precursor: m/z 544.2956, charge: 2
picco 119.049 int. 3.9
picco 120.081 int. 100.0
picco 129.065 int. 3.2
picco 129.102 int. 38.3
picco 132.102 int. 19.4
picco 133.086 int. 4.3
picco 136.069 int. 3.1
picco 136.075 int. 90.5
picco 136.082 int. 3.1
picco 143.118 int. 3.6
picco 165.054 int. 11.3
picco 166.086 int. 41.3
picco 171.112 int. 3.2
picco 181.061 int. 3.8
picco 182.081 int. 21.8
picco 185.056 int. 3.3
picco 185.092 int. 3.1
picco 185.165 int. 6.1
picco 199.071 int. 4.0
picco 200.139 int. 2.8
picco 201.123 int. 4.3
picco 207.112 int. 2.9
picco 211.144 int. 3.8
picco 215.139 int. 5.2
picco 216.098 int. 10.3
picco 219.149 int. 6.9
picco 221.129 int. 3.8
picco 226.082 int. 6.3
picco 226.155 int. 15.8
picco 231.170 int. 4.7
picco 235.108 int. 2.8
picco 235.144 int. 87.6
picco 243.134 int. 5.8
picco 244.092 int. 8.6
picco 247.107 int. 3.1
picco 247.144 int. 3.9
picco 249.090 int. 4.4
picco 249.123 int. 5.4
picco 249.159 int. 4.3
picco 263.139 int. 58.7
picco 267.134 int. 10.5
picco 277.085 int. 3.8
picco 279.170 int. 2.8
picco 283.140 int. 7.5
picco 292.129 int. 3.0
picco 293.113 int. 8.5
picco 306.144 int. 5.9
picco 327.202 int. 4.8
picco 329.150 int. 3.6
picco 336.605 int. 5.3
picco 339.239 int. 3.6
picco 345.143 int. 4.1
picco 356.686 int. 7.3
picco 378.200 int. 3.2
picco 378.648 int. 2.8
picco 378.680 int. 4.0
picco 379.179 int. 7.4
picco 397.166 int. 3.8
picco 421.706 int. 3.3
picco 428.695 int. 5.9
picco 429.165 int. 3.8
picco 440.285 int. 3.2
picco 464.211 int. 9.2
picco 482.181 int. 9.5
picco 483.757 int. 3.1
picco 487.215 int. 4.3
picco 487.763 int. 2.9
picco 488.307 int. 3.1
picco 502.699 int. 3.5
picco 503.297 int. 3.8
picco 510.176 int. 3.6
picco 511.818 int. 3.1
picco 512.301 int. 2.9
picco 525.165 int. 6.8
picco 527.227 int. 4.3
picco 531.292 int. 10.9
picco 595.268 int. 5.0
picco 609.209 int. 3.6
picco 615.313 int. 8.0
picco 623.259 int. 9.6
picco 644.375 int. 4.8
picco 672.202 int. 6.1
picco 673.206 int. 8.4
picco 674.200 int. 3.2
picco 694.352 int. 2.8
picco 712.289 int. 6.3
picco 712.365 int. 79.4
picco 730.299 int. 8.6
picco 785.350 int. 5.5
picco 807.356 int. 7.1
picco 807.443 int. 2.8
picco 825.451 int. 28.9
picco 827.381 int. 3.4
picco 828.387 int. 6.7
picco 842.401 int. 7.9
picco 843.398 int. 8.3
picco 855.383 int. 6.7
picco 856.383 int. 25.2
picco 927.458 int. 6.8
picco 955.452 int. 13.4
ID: YVIPKTGFY, very strong, 99%
Mods: none; Precursor error: +1.5 ppm; Intensity explained: 51%; Protein match: Matrin-3 (MATR3, P43243); Protein's organism: Homo sapiens; Neutral mass: 1086.577 Da; Order not fixed by the main ion series: Y1-V2, T6-G7
Marked peaks: {"120.081": "immonium F", "136.075": "immonium Y", "235.144": "a2+", "712.365": "y6+", "263.139": "b2+", "825.451": "y7+", "182.081": "y1+", "226.155": "PK internal", "531.292": "PKTGF internal", "615.313": "y5+", "356.686": "y6++", "306.144": "TGF internal", "327.202": "PKT internal", "487.215": "y4+", "211.144": "IP internal", "329.150": "y2+", "339.239": "IPK internal", "440.285": "IPKT internal", "694.352": "y6-H2O+", "807.443": "y7-H2O+"}

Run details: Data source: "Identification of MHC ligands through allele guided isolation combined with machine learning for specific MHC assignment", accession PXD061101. Taxonomy: Homo sapiens. Sample conditions: strain: LP-1; material: cell line MHC class I immunopeptides; extract: sequential acetonitrile elution (mix). No protease step here; the peptides were measured undigested. Instrument: Q Exactive; fragmentation: HCD.